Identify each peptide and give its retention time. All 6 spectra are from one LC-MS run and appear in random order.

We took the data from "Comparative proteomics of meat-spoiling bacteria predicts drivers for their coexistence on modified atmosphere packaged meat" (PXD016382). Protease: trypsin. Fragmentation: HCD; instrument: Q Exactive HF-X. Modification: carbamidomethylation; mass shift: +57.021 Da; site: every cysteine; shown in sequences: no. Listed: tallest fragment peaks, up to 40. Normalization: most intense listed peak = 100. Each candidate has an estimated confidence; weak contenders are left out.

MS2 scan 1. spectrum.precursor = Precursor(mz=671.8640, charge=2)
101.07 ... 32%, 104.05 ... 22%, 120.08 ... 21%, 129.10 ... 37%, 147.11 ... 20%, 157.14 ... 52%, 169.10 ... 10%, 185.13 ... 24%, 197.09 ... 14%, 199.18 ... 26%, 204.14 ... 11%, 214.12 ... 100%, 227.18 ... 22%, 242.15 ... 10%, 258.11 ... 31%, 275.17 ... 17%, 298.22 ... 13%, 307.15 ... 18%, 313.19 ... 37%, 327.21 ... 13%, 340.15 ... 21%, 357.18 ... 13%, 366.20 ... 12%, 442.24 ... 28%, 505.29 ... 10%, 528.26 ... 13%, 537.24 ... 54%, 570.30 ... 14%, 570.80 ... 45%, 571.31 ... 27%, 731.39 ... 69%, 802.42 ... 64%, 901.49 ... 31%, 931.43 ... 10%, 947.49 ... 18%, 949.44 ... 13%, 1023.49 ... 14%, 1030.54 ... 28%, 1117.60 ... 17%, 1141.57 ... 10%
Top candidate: AIQEVAPEMVAGK [very strong, 99%]
Peak identities: 147.11 y1 | 204.14 y2 | 275.17 y3 | 505.29 y5 | 731.39 y7 | 366.20 y7 2+ | 802.42 y8 | 901.49 y9 | 1030.54 y10 | 185.13 b2 | 313.19 b3 | 442.24 b4 | 129.10 y1-H2O | 1141.57 y11-NH3 | 570.80 y11-H2O 2+ | 157.14 a2 | 169.10 int(AP) | 242.15 int(IQ) | 258.11 int(QE) | 357.18 int(QEV) | 528.26 int(PEMVA) | 101.07 Q immonium | 104.05 M immonium
RT: 42.5 min

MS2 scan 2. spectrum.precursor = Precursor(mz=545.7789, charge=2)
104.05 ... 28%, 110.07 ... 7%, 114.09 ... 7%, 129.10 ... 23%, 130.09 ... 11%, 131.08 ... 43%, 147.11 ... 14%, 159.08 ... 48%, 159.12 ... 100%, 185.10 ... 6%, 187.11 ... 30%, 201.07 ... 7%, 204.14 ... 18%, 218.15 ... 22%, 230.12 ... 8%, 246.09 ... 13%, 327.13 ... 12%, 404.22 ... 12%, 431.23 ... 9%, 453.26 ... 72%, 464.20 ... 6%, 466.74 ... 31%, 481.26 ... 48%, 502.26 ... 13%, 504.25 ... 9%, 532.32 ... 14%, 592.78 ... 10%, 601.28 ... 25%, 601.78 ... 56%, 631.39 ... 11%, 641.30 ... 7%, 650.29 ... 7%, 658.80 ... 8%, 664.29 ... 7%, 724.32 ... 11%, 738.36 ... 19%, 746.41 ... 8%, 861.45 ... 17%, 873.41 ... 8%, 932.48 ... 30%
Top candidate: SAAN[Deamidated]DVKGEAK [very strong, 99%]
Peak identities: 147.11 y1 | 218.15 y2 | 404.22 y4 | 532.32 y5 | 631.39 y6 | 746.41 y7 | 861.45 y8 | 431.23 y8 2+ | 932.48 y9 | 466.74 y9 2+ | 502.26 y10 2+ | 159.08 b2 | 230.12 b3 | 873.41 b9 | 129.10 y1-H2O | 130.09 y1-NH3 | 327.13 b4-H2O | 131.08 a2
RT: 22.3 min

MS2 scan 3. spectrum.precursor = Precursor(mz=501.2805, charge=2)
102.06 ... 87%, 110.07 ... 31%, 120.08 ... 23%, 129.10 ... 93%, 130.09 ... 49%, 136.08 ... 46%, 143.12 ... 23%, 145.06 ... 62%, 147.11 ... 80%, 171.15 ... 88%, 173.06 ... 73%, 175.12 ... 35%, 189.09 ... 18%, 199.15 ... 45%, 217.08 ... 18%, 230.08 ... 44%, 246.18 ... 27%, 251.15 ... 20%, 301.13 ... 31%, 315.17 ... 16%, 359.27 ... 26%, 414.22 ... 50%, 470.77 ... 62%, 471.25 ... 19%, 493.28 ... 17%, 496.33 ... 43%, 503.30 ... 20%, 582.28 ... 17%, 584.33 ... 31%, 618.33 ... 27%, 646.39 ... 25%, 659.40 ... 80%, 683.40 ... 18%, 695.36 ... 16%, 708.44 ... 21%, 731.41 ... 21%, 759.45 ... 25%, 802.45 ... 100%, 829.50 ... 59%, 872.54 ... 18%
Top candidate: [Carbamyl]-EGIYHIVK [strong, 90%]
Peak identities: 147.11 y1 | 246.18 y2 | 359.27 y3 | 496.33 y4 | 659.40 y5 | 829.50 y7 | 173.06 b1 | 230.08 b2 | 129.10 y1-H2O | 130.09 y1-NH3 | 145.06 a1 | 315.17 a3 | 414.22 int(IYH) | 102.06 E immonium | 110.07 H immonium | 136.08 Y immonium
RT: 43.7 min

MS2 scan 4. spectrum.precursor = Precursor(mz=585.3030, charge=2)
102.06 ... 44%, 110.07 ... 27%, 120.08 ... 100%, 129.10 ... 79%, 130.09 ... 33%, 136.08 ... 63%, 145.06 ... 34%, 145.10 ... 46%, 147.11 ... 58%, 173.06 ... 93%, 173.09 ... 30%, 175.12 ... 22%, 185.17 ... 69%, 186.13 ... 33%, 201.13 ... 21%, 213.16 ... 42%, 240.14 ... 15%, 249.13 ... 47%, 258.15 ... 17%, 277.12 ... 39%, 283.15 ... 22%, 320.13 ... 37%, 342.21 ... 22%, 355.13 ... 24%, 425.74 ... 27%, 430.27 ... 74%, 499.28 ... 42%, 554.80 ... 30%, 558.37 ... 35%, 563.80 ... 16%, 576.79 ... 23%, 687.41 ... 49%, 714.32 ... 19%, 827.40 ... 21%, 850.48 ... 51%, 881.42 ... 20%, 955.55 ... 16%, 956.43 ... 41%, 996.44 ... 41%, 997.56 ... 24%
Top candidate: [Carbamyl]-EFYEKPSVK [strong, 90%]
Peak identities: 147.11 y1 | 430.27 y4 | 558.37 y5 | 687.41 y6 | 850.48 y7 | 425.74 y7 2+ | 499.28 y8 2+ | 173.06 b1 | 320.13 b2 | 129.10 y1-H2O | 130.09 y1-NH3 | 145.06 a1 | 576.79 precursor-NH3 2+ | 240.14 int(EK-H2O) | 258.15 int(EK) | 102.06 E immonium | 120.08 F immonium | 136.08 Y immonium
RT: 37.9 min

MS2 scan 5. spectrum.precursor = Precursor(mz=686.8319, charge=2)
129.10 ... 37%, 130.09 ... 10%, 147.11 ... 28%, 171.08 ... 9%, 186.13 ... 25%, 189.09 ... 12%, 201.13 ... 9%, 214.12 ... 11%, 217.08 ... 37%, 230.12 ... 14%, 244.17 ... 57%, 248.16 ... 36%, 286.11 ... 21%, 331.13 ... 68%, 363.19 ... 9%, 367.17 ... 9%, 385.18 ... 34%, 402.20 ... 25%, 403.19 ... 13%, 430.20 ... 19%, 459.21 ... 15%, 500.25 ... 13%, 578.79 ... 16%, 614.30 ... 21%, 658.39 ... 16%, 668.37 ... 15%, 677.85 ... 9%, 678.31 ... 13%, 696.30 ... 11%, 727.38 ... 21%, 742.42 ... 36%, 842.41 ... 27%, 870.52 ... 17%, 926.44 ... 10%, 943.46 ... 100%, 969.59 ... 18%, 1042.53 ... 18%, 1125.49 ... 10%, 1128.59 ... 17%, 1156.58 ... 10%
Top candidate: TDNVTDINHDTK [very strong, 99%]
Peak identities: 147.11 y1 | 248.16 y2 | 363.19 y3 | 500.25 y4 | 614.30 y5 | 727.38 y6 | 842.41 y7 | 943.46 y8 | 1042.53 y9 | 1156.58 y10 | 578.79 y10 2+ | 217.08 b2 | 331.13 b3 | 430.20 b4 | 1125.49 b10 | 129.10 y1-H2O | 130.09 y1-NH3 | 926.44 y8-NH3 | 189.09 a2 | 402.20 a4 | 678.31 precursor-NH3 2+ | 186.13 int(NV-CO) | 201.13 int(VT) | 214.12 int(NV)
RT: 35.9 min

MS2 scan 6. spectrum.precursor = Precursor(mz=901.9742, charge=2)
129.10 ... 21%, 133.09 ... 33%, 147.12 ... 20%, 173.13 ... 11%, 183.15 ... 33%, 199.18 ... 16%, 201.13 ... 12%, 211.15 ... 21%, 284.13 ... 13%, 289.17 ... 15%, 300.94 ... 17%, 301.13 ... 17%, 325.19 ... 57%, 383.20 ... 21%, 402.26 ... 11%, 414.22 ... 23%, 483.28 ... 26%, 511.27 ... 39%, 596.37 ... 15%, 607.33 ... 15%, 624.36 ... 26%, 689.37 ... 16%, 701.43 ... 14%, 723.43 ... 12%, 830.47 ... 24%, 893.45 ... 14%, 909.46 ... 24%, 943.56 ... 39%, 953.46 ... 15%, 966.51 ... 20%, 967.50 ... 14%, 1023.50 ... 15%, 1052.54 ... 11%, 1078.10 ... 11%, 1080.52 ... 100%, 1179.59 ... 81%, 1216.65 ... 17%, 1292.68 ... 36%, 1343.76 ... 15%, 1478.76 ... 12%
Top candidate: PINWLVGNGYGTEIGGR [very strong, 99%]
Peak identities: 289.17 y3 | 402.26 y4 | 689.37 y7 | 909.46 y9 | 1023.50 y10 | 1080.52 y11 | 1179.59 y12 | 1292.68 y13 | 1478.76 y14 | 211.15 b2 | 325.19 b3 | 511.27 b4 | 624.36 b5 | 723.43 b6 | 607.33 b5-NH3 | 183.15 a2 | 483.28 a4 | 893.45 precursor-NH3 2+ | 301.13 int(NW) | 414.22 int(INW)
RT: 55.5 min